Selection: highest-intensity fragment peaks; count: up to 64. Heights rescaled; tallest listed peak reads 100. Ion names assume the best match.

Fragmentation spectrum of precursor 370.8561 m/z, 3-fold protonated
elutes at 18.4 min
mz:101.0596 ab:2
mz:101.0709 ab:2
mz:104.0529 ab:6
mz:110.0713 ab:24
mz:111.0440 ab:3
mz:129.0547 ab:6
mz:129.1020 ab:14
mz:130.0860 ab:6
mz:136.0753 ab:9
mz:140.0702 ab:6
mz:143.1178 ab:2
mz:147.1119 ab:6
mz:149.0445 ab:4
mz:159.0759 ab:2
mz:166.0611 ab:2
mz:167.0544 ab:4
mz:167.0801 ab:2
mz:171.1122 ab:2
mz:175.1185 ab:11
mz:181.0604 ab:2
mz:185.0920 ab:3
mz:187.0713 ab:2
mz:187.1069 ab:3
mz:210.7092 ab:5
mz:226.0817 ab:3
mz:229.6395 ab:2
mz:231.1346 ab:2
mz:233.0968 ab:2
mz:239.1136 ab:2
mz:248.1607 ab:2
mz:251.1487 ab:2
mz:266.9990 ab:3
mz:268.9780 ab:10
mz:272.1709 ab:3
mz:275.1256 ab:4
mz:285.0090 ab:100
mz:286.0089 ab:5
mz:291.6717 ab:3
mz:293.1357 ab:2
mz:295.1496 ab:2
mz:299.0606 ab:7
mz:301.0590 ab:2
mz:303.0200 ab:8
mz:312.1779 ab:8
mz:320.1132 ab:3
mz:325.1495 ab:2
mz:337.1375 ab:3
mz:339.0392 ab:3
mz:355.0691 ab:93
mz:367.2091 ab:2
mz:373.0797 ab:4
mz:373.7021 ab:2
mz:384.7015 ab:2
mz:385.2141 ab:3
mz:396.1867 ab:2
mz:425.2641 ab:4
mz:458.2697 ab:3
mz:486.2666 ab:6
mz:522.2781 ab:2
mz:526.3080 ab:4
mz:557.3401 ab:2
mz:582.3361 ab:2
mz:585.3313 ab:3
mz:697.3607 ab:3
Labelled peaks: 110.0713: immonium H | 129.1020: y1-H2O+ | 147.1119: y1+ | 130.0860: y1-NH3+ | 697.3607: y6+ | 226.0817: b2-H2O+ | 291.6717: y5++ | 325.1495: b3-H2O+ | 582.3361: y5+ | 101.0709: a1+ | 384.7015: y7++ | 396.1867: b4-H2O+
Best hit: QDVADANHLK (fairly high)
Modifications: none; Monoisotopic mass: 1109.5465 Da; Intensity explained: 15%; Cleavages seen: 4 of 9; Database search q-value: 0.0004; Order not fixed by the main ion series: Q1-V3, A6-L9
Probable co-eluting peptide: IRESVTIHR (3+), giving 175.1185: y1+ | 312.1779: y2+ | 425.2641: y3+ | 486.2666: b4+ | 526.3080: y4+ | 585.3313: b5+

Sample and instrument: The digestion used trypsin. What were the spectra measured on? Q Exactive HF.